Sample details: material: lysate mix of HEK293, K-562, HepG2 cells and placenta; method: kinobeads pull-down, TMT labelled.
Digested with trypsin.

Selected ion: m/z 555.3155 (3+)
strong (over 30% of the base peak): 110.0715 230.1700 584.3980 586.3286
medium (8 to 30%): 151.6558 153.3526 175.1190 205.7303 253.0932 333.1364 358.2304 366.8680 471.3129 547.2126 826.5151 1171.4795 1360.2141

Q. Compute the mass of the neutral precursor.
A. 1662.925 Da, found by subtracting 1.00728 from the m/z and multiplying the difference by 3.

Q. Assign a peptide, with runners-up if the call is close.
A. (+229.16)-QLLIEHDPVSQR 0.99

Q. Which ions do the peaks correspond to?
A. imm(H) at 110.0715; y1+ at 175.1190; intact tag at 230.1700; int HD at 253.0932; b1+ at 358.2304; b2+ at 471.3129; b3+ at 584.3980; y5+ at 586.3286; b5+ at 826.5151

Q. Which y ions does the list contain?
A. y1 and y5.